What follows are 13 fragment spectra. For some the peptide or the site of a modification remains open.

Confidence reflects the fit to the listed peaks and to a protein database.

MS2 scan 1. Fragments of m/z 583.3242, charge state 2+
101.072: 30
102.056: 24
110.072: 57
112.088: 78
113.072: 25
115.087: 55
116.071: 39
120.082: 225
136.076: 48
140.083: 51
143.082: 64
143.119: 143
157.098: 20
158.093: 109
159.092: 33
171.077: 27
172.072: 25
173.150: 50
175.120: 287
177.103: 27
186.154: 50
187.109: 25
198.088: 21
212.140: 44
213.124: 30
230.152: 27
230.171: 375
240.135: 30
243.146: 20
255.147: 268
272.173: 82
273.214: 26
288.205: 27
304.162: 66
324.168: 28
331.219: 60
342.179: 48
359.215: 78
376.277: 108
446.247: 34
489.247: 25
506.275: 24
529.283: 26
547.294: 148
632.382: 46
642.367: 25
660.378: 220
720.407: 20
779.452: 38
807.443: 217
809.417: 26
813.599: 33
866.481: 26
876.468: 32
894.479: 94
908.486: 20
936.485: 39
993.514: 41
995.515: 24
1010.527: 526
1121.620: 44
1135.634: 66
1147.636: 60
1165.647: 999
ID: (+229.16)-ESTLFSPR
P(correct): 95%
PTMs: a TMT 6/10/11-plex tag on the N-terminus | Elemental formula: C49[13C]4H85N12[15N]O16 | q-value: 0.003 | Organism: Cupriavidus necator
Peak identities: 1165.647 is p, 230.171 is intact tag, 175.120 is y1, 255.147 is y2-NH3, 120.082 is Imm-F, 660.378 is b4, 807.443 is b5, 547.294 is b3, 158.093 is y1-NH3, 894.479 is b6, 272.173 is y2, 112.088 is Imm-R-NH3, 359.215 is b1, 331.219 is a1, 342.179 is y3-NH3, 632.382 is a4, 779.452 is a5, 446.247 is b2, 876.468 is b6-H2O, 866.481 is a6, 529.283 is b3-H2O, 642.367 is b4-H2O, 489.247 is y4-NH3, 506.275 is y4, 102.056 is Imm-E, 720.407 is y6

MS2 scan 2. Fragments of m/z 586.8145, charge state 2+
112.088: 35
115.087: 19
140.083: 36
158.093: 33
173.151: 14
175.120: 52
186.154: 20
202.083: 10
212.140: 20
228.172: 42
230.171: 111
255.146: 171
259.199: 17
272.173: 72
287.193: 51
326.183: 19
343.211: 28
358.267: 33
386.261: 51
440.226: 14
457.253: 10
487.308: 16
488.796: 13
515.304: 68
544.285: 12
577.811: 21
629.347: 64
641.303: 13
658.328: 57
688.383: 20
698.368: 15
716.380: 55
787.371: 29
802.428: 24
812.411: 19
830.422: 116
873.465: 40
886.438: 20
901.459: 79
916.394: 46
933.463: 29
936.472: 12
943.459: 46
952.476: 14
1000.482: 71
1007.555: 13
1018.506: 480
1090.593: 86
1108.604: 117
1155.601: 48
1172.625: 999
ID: (+229.16)-GVENSNAPR
P(correct): 99%
PTMs: a TMT 6/10/11-plex tag on the N-terminus | Elemental formula: C45[13C]4H82N15[15N]O17 | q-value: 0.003 | Organism: Cupriavidus necator
Peak identities: 1172.625 is p, 255.146 is y2-NH3, 830.422 is b6, 230.171 is intact tag, 901.459 is b7, 272.173 is y2, 515.304 is b3, 629.347 is b4, 658.328 is y6, 716.380 is b5, 175.120 is y1, 386.261 is b2, 287.193 is b1, 873.465 is a7, 112.088 is Imm-R-NH3, 158.093 is y1-NH3, 358.267 is a2, 787.371 is y7, 343.211 is y3, 802.428 is a6, 577.811 is p-H2O++, 886.438 is y8, 688.383 is a5, 326.183 is y3-NH3, 812.411 is b6-H2O, 259.199 is a1, 487.308 is a3, 698.368 is b5-H2O, 440.226 is y4-NH3, 641.303 is y6-NH3, 544.285 is y5, 457.253 is y4

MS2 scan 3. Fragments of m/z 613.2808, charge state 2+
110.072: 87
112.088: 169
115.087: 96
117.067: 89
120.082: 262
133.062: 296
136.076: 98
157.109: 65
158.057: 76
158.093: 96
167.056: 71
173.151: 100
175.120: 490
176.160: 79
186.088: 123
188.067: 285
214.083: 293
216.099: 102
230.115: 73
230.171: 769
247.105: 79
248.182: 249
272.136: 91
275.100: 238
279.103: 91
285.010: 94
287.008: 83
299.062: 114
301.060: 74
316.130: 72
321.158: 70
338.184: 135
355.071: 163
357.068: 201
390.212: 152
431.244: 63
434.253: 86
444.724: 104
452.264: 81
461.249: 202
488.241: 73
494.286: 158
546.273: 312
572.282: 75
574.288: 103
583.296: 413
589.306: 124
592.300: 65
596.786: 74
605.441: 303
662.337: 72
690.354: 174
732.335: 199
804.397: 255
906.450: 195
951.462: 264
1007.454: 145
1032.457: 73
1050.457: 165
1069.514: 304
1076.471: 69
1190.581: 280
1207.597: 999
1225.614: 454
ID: no reliable match

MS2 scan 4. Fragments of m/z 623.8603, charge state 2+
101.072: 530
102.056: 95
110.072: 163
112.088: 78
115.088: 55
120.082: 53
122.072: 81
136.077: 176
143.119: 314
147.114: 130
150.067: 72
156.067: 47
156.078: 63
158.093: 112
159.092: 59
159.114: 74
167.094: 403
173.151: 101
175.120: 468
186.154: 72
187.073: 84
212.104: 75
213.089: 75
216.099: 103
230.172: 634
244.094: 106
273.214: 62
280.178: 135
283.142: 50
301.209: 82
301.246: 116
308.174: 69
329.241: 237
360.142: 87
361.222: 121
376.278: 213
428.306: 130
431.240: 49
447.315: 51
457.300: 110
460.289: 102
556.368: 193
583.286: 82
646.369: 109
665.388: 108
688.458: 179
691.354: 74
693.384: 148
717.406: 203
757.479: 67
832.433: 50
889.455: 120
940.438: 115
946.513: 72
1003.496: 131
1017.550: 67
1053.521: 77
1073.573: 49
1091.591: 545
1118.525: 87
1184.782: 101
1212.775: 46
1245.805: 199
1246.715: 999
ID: (+229.16)-AGVVPNAAYR
P(correct): 45%
Peak identities: 1246.715 is p, 230.172 is intact tag, 175.120 is y1, 556.368 is b4, 136.077 is Imm-Y, 158.093 is y1-NH3, 457.300 is b3, 301.209 is b1, 112.088 is Imm-R-NH3, 691.354 is y6, 946.513 is y9, 273.214 is a1

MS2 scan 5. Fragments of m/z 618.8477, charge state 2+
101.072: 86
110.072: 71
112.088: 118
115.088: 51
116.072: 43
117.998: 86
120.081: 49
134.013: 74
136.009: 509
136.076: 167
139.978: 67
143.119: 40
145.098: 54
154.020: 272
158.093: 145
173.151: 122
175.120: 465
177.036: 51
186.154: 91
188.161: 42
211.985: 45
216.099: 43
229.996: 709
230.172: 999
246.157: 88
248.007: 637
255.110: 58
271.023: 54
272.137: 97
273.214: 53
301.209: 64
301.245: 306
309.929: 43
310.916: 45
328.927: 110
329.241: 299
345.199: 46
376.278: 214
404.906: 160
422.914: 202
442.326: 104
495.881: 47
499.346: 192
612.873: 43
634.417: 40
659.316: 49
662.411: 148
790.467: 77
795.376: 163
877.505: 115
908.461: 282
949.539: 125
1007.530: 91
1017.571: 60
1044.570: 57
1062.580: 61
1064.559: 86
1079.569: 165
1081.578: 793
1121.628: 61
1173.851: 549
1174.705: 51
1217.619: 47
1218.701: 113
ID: (+229.16)-VIGYQSANR
P(correct): 95%
PTMs: a TMT 6/10/11-plex tag on the N-terminus | Elemental formula: C51[13C]4H90N15[15N]O16 | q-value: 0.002 | Organism: Cupriavidus necator
Peak identities: 230.172 is intact tag, 175.120 is y1, 301.245 is a1, 329.241 is b1, 908.461 is y8, 499.346 is b3, 136.076 is Imm-Y, 795.376 is y7, 662.411 is b4, 158.093 is y1-NH3, 112.088 is Imm-R-NH3, 877.505 is b6, 442.326 is b2, 272.137 is y2-NH3, 101.072 is Imm-Q, 790.467 is b5, 1062.580 is b8, 1044.570 is b8-H2O, 634.417 is a4

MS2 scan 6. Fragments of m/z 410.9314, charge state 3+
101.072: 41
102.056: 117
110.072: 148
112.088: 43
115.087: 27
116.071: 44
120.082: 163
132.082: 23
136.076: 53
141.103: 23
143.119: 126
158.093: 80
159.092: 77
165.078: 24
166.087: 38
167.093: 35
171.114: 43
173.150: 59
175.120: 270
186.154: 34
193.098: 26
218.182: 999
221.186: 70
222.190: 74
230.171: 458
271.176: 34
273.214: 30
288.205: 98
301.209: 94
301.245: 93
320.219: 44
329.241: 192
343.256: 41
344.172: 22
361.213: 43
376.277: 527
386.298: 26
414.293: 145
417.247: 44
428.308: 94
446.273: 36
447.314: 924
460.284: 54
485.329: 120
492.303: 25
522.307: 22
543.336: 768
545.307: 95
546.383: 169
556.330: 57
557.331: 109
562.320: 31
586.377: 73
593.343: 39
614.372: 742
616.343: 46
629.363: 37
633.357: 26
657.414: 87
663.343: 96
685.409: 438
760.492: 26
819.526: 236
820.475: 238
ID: (+229.16)-VVDAAVAK(+229.16)
P(correct): 95%
PTMs: a TMT 6/10/11-plex tag on the N-terminus and a TMT 6/10/11-plex tag on K8 | Elemental formula: C50[13C]8H101N11[15N]2O15 | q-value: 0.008 | Organism: Cupriavidus necator
Peak identities: 447.314 is y2, 543.336 is b3, 614.372 is b4, 376.277 is y1, 230.171 is intact tag, 685.409 is b5, 329.241 is b1, 546.383 is y3, 143.119 is int AV-CO, 428.308 is b2, 301.245 is a1, 657.414 is a5, 586.377 is a4, 171.114 is int AV

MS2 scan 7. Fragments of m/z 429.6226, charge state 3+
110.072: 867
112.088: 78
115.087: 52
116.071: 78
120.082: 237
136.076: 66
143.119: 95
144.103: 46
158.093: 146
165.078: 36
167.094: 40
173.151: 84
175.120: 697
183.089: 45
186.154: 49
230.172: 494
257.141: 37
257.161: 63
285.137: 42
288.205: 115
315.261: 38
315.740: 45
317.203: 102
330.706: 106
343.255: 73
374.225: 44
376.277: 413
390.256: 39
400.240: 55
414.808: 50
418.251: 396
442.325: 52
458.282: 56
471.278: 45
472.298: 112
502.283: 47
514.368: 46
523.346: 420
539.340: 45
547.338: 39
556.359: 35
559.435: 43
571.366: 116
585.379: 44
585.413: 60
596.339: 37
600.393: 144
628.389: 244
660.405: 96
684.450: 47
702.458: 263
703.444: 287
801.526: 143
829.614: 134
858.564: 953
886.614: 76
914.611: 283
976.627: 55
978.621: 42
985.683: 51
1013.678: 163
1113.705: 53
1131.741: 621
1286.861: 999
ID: (+229.16)-K(+229.16)DVLVVR
P(correct): 80%
Peak identities: 1286.861 is p, 175.120 is y1, 230.172 is intact tag, 914.611 is b4, 702.458 is b2, 1013.678 is b5, 158.093 is y1-NH3, 801.526 is b3, 112.088 is Imm-R-NH3, 886.614 is a4, 257.161 is y2-NH3, 585.413 is y5, 985.683 is a5, 684.450 is b2-H2O, 559.435 is a1

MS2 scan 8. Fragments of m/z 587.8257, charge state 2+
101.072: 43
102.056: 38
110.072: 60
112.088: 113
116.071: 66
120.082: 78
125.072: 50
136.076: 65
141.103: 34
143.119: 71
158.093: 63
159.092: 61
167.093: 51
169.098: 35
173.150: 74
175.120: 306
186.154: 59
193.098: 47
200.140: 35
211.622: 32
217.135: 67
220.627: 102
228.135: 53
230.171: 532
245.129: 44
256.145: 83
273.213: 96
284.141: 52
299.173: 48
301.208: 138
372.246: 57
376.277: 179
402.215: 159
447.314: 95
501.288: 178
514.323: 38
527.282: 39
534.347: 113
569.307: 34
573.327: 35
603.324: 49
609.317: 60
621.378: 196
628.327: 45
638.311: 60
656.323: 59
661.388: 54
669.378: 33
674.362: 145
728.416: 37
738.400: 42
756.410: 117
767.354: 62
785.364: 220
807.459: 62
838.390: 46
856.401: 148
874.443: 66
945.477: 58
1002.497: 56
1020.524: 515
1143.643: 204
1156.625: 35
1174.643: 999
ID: (+229.16)-AAEAPSPFR
P(correct): 90%
PTMs: a TMT 6/10/11-plex tag on the N-terminus | Elemental formula: C50[13C]4H84N13[15N]O15 | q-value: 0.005 | Organism: Cupriavidus necator
Peak identities: 1174.643 is p, 230.171 is intact tag, 175.120 is y1, 501.288 is b3, 402.215 is y3-NH3, 674.362 is y6, 301.208 is b1, 756.410 is b6, 112.088 is Imm-R-NH3, 273.213 is a1, 120.082 is Imm-F, 874.443 is y8, 158.093 is y1-NH3, 372.246 is b2, 603.324 is y5, 245.129 is y4-NH3++, 738.400 is b6-H2O, 102.056 is Imm-E, 728.416 is a6, 669.378 is b5

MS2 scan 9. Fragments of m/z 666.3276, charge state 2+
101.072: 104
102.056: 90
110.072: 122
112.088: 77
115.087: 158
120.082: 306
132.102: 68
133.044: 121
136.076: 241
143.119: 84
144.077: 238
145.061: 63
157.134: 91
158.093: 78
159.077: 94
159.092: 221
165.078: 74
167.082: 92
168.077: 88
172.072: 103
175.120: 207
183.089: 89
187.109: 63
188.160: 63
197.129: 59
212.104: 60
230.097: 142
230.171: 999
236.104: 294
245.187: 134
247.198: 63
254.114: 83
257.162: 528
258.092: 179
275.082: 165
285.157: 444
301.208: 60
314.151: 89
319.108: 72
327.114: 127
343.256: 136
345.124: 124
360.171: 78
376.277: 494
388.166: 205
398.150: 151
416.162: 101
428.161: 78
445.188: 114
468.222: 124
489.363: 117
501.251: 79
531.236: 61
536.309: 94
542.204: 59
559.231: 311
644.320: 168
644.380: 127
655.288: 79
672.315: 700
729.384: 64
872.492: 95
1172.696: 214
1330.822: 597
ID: unassigned

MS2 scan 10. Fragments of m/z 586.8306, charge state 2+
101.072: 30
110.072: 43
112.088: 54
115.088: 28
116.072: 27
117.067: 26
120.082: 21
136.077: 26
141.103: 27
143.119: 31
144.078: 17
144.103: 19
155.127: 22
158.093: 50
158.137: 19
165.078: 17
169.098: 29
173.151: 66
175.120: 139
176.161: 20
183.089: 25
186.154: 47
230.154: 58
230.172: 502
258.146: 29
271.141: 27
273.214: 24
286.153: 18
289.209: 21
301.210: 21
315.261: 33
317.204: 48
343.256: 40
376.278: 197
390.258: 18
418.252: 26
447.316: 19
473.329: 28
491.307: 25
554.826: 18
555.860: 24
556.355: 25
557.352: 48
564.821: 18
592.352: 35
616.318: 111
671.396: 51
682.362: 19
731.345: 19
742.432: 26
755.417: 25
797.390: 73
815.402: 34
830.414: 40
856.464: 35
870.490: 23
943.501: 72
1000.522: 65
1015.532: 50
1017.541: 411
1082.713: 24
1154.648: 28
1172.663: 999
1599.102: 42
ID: (+229.16)-LVDGGAQQR
P(correct): 90%
PTMs: a TMT 6/10/11-plex tag on the N-terminus | Elemental formula: C46[13C]4H86N15[15N]O16 | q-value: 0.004
Peak identities: 1172.663 is p, 230.172 is intact tag, 175.120 is y1, 616.318 is y6, 112.088 is Imm-R-NH3, 671.396 is b5, 158.093 is y1-NH3, 557.352 is b3, 343.256 is b1, 830.414 is y8, 315.261 is a1, 101.072 is Imm-Q, 742.432 is b6, 870.490 is b7, 731.345 is y7, 286.153 is y2-NH3

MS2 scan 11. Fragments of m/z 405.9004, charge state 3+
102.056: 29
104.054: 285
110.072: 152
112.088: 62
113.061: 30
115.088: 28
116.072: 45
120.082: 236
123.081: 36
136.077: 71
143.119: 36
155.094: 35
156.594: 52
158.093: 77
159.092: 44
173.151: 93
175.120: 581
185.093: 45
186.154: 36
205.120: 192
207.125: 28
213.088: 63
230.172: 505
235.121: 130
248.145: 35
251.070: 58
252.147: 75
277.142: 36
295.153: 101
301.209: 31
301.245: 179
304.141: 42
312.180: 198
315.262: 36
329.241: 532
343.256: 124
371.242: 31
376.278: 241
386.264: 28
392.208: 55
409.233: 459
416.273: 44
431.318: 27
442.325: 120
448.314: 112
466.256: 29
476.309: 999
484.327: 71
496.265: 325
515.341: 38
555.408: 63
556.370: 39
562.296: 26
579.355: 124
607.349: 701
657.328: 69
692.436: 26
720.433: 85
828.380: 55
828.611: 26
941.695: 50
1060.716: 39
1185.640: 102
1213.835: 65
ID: (+229.16)-VFMLSPHR
P(correct): 95%
PTMs: a TMT 6/10/11-plex tag on the N-terminus | Elemental formula: C53[13C]4H91N14[15N]O12S | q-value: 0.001 | Organism: Cupriavidus necator
Peak identities: 476.309 is b2, 607.349 is b3, 175.120 is y1, 329.241 is b1, 230.172 is intact tag, 409.233 is y3, 496.265 is y4, 104.054 is Imm-M, 120.082 is Imm-F, 312.180 is y2, 205.120 is y3++, 301.245 is a1, 110.072 is Imm-H, 235.121 is int PH, 579.355 is a3, 448.314 is a2, 295.153 is y2-NH3, 720.433 is b4, 158.093 is y1-NH3, 112.088 is Imm-R-NH3, 392.208 is y3-NH3, 156.594 is y2++, 185.093 is int SP, 207.125 is int PH-CO, 692.436 is a4

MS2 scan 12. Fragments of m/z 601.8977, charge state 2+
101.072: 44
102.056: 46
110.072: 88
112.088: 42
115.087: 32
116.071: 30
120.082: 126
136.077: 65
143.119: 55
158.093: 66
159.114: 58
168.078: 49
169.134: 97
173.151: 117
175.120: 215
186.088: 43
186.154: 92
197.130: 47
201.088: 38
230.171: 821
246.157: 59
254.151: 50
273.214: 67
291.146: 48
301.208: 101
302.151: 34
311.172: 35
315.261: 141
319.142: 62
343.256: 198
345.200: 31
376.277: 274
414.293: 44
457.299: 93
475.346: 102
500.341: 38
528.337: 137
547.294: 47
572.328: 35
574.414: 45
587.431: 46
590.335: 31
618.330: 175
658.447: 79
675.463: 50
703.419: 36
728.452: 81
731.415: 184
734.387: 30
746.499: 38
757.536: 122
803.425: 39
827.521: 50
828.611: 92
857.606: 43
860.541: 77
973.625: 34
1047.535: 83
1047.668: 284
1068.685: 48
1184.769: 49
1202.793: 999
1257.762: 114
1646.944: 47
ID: (+229.16)-LNATVVK(+229.16)
P(correct): 90%
PTMs: a TMT 6/10/11-plex tag on the N-terminus and a TMT 6/10/11-plex tag on K7 | Elemental formula: C49[13C]8H101N11[15N]2O14 | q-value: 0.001 | Organism: Cupriavidus necator
Peak identities: 1202.793 is p, 230.171 is intact tag, 376.277 is y1, 343.256 is b1, 315.261 is a1, 528.337 is b3, 475.346 is y2, 457.299 is b2, 728.452 is b5, 860.541 is y6, 827.521 is b6, 675.463 is y4, 574.414 is y3, 746.499 is y5, 500.341 is a3

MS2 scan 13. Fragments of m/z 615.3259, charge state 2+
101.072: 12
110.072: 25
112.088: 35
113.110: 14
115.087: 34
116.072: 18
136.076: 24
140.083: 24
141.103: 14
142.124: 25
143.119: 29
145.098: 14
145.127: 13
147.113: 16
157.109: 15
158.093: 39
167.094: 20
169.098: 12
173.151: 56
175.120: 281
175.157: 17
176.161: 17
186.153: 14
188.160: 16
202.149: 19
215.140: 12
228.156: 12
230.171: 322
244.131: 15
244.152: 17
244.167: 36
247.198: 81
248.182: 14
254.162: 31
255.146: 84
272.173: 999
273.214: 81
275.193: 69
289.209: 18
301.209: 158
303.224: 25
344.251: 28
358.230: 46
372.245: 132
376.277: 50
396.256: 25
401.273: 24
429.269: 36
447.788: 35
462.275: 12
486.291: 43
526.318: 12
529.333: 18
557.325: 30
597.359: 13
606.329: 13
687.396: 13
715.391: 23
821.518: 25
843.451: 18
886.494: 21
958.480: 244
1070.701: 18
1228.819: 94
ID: (+229.16)-AGAGAGTGADPR
P(correct): 95%
PTMs: a TMT 6/10/11-plex tag on the N-terminus | Elemental formula: C47[13C]4H85N16[15N]O18 | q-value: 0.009 | Organism: Cupriavidus necator
Peak identities: 272.173 is y2, 230.171 is intact tag, 175.120 is y1, 958.480 is b10, 301.209 is b1, 255.146 is y2-NH3, 273.214 is a1, 358.230 is b2, 486.291 is b4, 158.093 is y1-NH3, 429.269 is b3, 112.088 is Imm-R-NH3, 254.162 is y2-H2O, 557.325 is b5, 401.273 is a3, 715.391 is b7, 529.333 is a5, 843.451 is b9, 157.109 is y1-H2O, 606.329 is p-H2O++, 687.396 is a7

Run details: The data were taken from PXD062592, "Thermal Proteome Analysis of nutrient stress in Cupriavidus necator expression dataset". Organism(s): Cupriavidus necator H16. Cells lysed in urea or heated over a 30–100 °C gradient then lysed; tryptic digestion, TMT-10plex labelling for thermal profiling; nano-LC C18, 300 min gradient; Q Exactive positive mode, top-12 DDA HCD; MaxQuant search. Proteolysis: trypsin. The instrument in this experiment was Q Exactive. Note that fragments of known charge are reported as if singly charged.